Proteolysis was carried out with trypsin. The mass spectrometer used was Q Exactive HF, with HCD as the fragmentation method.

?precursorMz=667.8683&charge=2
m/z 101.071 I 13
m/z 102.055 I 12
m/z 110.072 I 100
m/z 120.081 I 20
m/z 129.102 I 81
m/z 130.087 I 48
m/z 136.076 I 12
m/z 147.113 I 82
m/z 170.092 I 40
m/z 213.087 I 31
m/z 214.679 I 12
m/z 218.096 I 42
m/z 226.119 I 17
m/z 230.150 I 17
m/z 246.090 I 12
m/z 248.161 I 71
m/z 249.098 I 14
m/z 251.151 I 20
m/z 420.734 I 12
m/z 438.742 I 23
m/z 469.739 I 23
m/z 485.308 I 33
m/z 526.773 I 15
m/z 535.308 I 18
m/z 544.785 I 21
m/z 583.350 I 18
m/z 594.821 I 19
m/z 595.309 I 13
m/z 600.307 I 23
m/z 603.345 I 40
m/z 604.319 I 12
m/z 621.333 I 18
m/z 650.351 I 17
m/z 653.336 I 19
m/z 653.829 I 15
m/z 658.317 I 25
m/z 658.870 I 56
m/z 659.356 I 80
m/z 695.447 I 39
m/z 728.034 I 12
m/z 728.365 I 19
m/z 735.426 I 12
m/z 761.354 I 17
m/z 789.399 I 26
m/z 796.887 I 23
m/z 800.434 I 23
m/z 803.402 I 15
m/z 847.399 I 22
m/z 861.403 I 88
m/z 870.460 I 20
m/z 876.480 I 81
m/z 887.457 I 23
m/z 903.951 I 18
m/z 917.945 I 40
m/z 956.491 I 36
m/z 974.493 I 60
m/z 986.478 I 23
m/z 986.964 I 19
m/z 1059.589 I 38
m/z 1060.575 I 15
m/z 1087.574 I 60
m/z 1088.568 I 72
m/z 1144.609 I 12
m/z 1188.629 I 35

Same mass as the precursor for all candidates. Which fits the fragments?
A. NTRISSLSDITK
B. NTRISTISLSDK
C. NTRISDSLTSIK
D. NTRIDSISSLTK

D

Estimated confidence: very strong, 99%
Peak annotations: y1-H2O (129.102), y1-NH3 (130.087), y1 (147.113), y2-H2O (230.150), y2 (248.161), y5 (535.308), b11++ (594.821), b5 (600.307), precursor-H2O++ (658.870), precursor-NH3++ (659.356), y7 (735.426), b7 (800.434), b8 (887.457), b9-H2O (956.491), b9 (974.493), b10 (1087.574), b10 isotope (1088.568), b11 (1188.629)